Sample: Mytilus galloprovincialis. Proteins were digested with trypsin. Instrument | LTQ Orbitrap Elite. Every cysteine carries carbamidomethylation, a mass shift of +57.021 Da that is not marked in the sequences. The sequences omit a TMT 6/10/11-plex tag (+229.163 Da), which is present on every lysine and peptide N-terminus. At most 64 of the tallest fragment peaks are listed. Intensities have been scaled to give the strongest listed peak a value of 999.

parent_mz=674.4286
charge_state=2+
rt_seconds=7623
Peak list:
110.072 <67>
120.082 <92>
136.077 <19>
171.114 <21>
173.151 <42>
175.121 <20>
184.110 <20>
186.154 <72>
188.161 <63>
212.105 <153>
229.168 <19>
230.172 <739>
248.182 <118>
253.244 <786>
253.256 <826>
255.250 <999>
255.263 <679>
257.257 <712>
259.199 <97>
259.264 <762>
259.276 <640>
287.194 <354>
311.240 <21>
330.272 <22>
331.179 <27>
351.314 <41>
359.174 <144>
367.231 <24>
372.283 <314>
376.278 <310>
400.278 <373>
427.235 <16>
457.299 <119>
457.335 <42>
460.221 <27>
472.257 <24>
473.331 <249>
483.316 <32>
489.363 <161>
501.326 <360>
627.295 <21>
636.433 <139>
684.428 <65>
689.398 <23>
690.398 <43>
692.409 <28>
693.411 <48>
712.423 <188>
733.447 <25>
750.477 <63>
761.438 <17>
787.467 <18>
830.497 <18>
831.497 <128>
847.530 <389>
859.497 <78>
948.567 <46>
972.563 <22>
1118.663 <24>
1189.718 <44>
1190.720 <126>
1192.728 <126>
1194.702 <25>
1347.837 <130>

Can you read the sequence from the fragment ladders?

For the precursor at m/z 674.4286 in charge state 2+, the neutral mass is 1346.843 Da.

For the y series, read from the C-terminus and start from water plus a proton (19.018):
y1 376.278: +357.260 = K(+229.16)
y2 489.363: +113.085 = L/I
y3 636.433: +147.070 = F
y4 750.477: +114.044 = N
y5 847.530: +97.053 = P
What is left from the last y ion to MH+: 500.32 = an unread stretch

From the N-terminus, the b series, with one proton (1.007) as its origin:
b1 287.194: +286.187 = G with the terminal +229.16
b2 400.278: +113.084 = L/I
b3 501.326: +101.048 = T
b5 712.423: +211.097 = a mass that would fit N + P
b6 859.497: +147.074 = F
Whole peptide (MH+, less water) minus the last b ion: 470.34 = a mass that would fit K(+229.16) + L/I

The spectrum matches GLTPNFLK, whose calculated mass is 1346.833 Da. The steps do not tell L from I, so the letters chosen there are not shown by the ladders.

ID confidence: 99%
Assigned peaks: 376.278: y1 | 489.363: y2 | 636.433: y3 | 750.477: y4 | 847.530: y5 | 287.194: b1 | 400.278: b2 | 501.326: b3 | 712.423: b5 | 859.497: b6 | 733.447: y4-NH3 | 367.231: y4-NH3++ | 830.497: y5-NH3 | 483.316: b3-H2O | 259.199: a1 | 372.283: a2 | 473.331: a3 | 684.428: a5 | 831.497: a6 | 359.174: int(PNF) | 460.221: int(TPNF) | 472.257: int(PNFL) | 120.082: imm(F) | 230.172: cleaved tag